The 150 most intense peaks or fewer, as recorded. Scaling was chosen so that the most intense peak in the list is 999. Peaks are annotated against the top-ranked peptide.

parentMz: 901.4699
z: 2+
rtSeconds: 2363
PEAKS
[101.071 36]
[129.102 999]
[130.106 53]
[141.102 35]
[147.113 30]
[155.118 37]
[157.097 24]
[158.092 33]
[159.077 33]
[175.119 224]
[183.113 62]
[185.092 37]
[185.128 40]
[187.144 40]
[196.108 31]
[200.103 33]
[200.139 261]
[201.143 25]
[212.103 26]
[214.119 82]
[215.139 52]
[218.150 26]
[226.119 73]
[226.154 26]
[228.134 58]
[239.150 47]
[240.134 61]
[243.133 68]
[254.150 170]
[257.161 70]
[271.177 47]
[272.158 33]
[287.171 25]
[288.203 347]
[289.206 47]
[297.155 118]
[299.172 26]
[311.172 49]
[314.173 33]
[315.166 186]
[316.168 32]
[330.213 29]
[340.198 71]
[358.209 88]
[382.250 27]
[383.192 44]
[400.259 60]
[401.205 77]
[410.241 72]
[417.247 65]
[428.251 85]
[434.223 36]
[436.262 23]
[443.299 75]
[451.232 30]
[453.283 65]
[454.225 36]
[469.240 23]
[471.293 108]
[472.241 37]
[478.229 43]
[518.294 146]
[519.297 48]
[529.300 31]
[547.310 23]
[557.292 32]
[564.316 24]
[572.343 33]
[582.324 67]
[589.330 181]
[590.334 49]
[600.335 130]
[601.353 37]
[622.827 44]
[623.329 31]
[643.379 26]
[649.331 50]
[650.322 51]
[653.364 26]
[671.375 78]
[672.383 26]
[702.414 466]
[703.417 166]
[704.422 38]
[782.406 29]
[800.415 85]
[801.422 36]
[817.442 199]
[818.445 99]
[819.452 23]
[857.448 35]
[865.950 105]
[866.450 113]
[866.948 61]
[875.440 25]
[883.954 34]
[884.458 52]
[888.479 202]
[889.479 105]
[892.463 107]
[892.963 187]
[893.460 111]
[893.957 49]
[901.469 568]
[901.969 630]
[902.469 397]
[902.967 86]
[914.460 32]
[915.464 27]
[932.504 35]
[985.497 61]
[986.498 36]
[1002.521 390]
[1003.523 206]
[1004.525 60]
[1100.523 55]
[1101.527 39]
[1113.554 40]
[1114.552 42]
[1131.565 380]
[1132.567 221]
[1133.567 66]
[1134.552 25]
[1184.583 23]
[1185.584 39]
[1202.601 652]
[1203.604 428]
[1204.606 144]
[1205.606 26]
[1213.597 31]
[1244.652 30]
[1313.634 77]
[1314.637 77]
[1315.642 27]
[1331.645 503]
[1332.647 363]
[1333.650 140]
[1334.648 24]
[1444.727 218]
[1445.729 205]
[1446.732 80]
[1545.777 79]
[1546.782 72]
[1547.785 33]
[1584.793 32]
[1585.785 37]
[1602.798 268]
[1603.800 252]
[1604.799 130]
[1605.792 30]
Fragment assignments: y1-NH3 at 158.09; int GT at 159.08; y1 at 175.12; b2-NH3 at 183.11; int LA at 185.13; int TL-CO at 187.14; b2 at 200.14; b2 M+1 at 201.14; int TL at 215.14; b3-H2O at 239.15; b3-NH3 at 240.13; int LE at 243.13; int GTL-H2O at 254.15; b3 at 257.16; y2-NH3 at 271.18; int GTL at 272.16; int KGT at 287.17; y2 at 288.20; y2 M+1 at 289.21; int LEA at 314.17; a4 at 330.21; b4-H2O at 340.20; b4 at 358.21; int GTLE at 401.21; y3 at 417.25; a5 at 443.30; b5-H2O at 453.28; b5 at 471.29; y4 at 518.29; y4 M+1 at 519.30; a6 at 572.34; b6-H2O at 582.32; y5 at 589.33; y5 M+1 at 590.33; b6 at 600.34; a7 at 643.38; b7-H2O at 653.36; b7 at 671.38; b7 M+1 at 672.38; y6 at 702.41; y6 M+1 at 703.42; y6 M+2 at 704.42; b8-H2O at 782.41; b8 at 800.42; b8 M+1 at 801.42; y7 at 817.44; y7 M+1 at 818.45; y7 M+2 at 819.45; y16++ at 865.95; y16++ M+1 at 866.45; y16++ M+2 at 866.95; y8 at 888.48; y8 M+1 at 889.48; precursor-H2O++ at 892.46; precursor-NH3++ at 892.96; precursor-NH3++ M+1 at 893.46; precursor-NH3++ M+2 at 893.96; precursor++ at 901.47; precursor++ M+1 at 901.97; precursor++ M+2 at 902.47; precursor++ M+3 at 902.97; b9 at 914.46; b9 M+1 at 915.46; b10 at 985.50; b10 M+1 at 986.50; y9 at 1002.52; y9 M+1 at 1003.52; y9 M+2 at 1004.53; b11 at 1100.52; b11 M+1 at 1101.53; y10-H2O at 1113.55; y10-H2O M+1 at 1114.55; y10 at 1131.57; y10 M+1 at 1132.57; y10 M+2 at 1133.57; y11-H2O at 1184.58; y11-NH3 at 1185.58; y11 at 1202.60; y11 M+1 at 1203.60; y11 M+2 at 1204.61; y11 M+3 at 1205.61; b12 at 1213.60; y12-H2O at 1313.63; y12-H2O M+1 at 1314.64; y12-H2O M+2 at 1315.64; y12 at 1331.65; y12 M+1 at 1332.65; y12 M+2 at 1333.65; y12 M+3 at 1334.65; y13 at 1444.73; y13 M+1 at 1445.73; y13 M+2 at 1446.73; y14 at 1545.78; y14 M+1 at 1546.78; y14 M+2 at 1547.79; y15-H2O at 1584.79; y15-NH3 at 1585.79; y15 at 1602.80; y15 M+1 at 1603.80; y15 M+2 at 1604.80; y15 M+3 at 1605.79
Best hit: AKGTLEAENADLATELR
Posterior probability: 99%
Mass error: +1.9 ppm; Matched intensity: 80%; Measured neutral mass: 1800.925 Da; Order taken from the database: none

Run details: Organism of origin: Drosophila melanogaster. The sample: strain: w1118; material: ovary; genotype: wild type (control); time: 3-5 days old; treatment: Nxf3 immunoprecipitation; extract: anti-Nxf3 immunoprecipitate, on-bead trypsin digest. Digested with trypsin. Spectra were recorded on Q Exactive HF using HCD fragmentation.